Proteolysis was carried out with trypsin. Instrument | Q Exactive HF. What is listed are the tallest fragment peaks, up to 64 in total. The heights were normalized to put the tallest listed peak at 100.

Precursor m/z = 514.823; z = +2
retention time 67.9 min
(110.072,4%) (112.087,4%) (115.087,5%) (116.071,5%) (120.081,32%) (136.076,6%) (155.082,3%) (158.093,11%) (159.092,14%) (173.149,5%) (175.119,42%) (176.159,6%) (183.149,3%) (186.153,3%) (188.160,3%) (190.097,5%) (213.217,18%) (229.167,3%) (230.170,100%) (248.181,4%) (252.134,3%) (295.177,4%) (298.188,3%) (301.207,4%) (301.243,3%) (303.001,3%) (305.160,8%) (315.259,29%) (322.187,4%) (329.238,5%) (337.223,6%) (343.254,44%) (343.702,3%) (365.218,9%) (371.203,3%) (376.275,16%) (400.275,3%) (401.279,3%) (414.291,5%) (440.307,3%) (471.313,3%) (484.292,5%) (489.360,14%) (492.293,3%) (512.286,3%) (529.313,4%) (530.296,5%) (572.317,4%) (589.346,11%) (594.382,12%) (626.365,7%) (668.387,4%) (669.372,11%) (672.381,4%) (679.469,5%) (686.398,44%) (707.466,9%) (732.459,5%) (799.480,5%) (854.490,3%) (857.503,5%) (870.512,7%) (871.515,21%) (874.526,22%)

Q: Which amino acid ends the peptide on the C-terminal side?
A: R, arginine.

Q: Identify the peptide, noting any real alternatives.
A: [TMT6plex]-LPPGLFR, 99%

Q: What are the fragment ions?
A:
112.087 → imm(R-NH3)
120.081 → imm(F)
155.082 → int PG
158.093 → y(1)-NH3
175.119 → y(1)
230.170 → whole tag
252.134 → int PPG
295.177 → y(5)²⁺
305.160 → y(2)-NH3
315.259 → a(1)
322.187 → y(2)
343.254 → b(1)
343.702 → y(6)²⁺
365.218 → int PPGL
440.307 → b(2)
492.293 → y(4)
512.286 → int PPGLF
572.317 → y(5)-NH3
589.346 → y(5)
594.382 → b(4)
669.372 → y(6)-NH3
679.469 → a(5)
686.398 → y(6)
707.466 → b(5)

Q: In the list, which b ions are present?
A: b1, b2, b4 and b5.

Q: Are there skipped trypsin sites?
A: There are none.

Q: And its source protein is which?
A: Leucine rich alpha-2-glycoprotein 1 (LRG1, A0A9L0T558), residues 226 to 232.

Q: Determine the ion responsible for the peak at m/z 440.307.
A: m/z 440.307 is labelled b(2), which refers to the first 2 residues (LP), charge 1+.